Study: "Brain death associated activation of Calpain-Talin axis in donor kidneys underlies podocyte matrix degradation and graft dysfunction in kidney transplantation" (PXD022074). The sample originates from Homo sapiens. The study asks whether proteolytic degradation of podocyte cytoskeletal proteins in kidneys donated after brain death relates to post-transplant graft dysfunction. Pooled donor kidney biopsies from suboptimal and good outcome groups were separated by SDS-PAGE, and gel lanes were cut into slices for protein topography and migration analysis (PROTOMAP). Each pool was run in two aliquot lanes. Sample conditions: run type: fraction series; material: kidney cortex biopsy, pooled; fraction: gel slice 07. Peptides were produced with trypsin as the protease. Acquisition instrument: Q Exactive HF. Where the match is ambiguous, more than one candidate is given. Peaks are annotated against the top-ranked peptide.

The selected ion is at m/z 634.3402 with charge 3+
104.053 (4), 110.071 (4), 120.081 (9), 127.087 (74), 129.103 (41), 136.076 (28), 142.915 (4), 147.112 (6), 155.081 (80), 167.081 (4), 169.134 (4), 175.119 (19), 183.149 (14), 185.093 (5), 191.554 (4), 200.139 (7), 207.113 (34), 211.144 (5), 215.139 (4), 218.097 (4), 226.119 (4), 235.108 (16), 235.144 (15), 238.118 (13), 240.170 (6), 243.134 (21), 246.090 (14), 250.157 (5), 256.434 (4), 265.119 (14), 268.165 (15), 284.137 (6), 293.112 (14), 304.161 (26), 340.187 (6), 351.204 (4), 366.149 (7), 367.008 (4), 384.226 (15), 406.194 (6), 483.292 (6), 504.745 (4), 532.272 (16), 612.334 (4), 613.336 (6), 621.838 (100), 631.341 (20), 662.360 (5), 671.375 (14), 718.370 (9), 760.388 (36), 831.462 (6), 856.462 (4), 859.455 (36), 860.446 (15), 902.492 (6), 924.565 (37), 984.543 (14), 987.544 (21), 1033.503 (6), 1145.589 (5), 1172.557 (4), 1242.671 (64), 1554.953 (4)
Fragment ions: 175.12 -> y(1) | 304.16 -> y(2) | 532.27 -> y(4) | 631.34 -> y(5) | 760.39 -> y(6) | 859.46 -> y(7) | 987.54 -> y(8) | 1242.67 -> y(11) | 621.84 -> y(11)(2+) | 671.38 -> y(12)(2+) | 155.08 -> b(2) | 268.17 -> b(3) | 613.34 -> y(5)-18 | 662.36 -> y(12)-18(2+) | 250.16 -> b(3)-18 | 127.09 -> a(2) | 240.17 -> a(3) | 167.08 -> internal PS-18 | 183.15 -> internal PL-28 | 185.09 -> internal PS | 200.14 -> internal AK | 211.14 -> internal PL | 215.14 -> internal LE-28 | 243.13 -> internal LE | 265.12 -> internal EY-28 | 293.11 -> internal EY | 340.19 -> internal PLE | 384.23 -> internal PSAK | 406.19 -> internal LEY | 483.29 -> internal PSAKV | 612.33 -> internal PSAKVE | 136.08 -> immonium Y
Ranking:
1) GPLEYVPSAKVEVVEER (0.99)
Modifications: none; Calculated mass: 1899.9942 Da; Bonds covered: 11 of 16; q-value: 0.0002; Source protein: Major vault protein (MVP, Q14764); Location: 361-377; Protein's organism: Homo sapiens; Neutral mass: 1899.999 Da; Stretches of unproven order: G1-P2, E4-Y5, P7-A9, V14-E15